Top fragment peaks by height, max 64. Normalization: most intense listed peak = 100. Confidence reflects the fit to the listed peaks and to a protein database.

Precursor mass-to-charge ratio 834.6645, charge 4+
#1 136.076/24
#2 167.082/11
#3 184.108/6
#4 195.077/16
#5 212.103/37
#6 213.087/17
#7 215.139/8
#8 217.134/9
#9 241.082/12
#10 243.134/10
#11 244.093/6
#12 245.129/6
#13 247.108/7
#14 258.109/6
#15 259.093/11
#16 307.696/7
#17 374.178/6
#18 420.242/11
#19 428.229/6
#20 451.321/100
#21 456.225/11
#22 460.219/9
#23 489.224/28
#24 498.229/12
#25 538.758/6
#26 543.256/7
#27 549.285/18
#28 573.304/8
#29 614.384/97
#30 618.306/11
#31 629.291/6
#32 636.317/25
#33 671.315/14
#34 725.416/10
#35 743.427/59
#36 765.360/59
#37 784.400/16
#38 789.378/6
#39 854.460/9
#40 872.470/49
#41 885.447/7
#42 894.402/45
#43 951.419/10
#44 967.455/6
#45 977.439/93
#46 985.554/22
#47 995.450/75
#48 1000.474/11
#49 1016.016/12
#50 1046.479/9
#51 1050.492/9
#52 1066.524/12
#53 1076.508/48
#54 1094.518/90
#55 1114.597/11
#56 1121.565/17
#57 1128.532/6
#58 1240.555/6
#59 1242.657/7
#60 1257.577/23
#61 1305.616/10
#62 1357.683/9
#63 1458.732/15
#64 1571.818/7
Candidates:
#1 (tmtpro)-DESEETVPNPFSQLTDQELEEYK(tmtpro) (0.99)
PTMs: a TMTpro tag on the N-terminus and a TMTpro tag on K23 | Formula: C133[13C]14H225N29[15N]4O54 | Monoisotopic mass: 3334.6226 Da | Error: +1.9 ppm | Bond coverage: 18 of 22 | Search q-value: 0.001 | Protein match: Beta-adducin (Add2, Q9QYB8) | Position in protein: 547-569 | Species: Mus musculus
What each peak is: 136.076 (immonium Y); 184.108 (internal-PN-28); 212.103 (internal-PN); 215.139 (internal-LT); 217.134 (internal-PF-28); 241.082 (internal-EE-18); 243.134 (internal-EL); 244.093 (internal-DQ); 245.129 (internal-PF); 258.109 (internal-QE); 259.093 (internal-EE); 307.696 (y2^2); 420.242 (b1); 428.229 (y4-17^2); 451.321 (y1); 456.225 (internal-PNPF); 460.219 (internal-PFSQ); 543.256 (internal-PNPFS); 549.285 (b2); 573.304 (internal-PFSQL); 614.384 (y2); 618.306 (b3-18); 636.317 (b3); 671.315 (internal-PNPFSQ); 725.416 (y3-18); 743.427 (y3); 765.360 (b4); 854.460 (y4-18); 872.470 (y4); 885.447 (y12-17^2); 894.402 (b5); 967.455 (a6); 977.439 (b6-18); 985.554 (y5); 995.450 (b6); 1016.016 (y14^2); 1066.524 (a7); 1076.508 (b7-18); 1094.518 (b7); 1114.597 (y6); 1121.565 (y16^2); 1242.657 (y7); 1305.616 (b9); 1357.683 (y8); 1458.732 (y9); 1571.818 (y10)

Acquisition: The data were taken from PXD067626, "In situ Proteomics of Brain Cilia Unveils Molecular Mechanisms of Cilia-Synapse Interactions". Biological source: Mus musculus. The digesting enzyme was trypsin. Precursor fragmentation: HCD.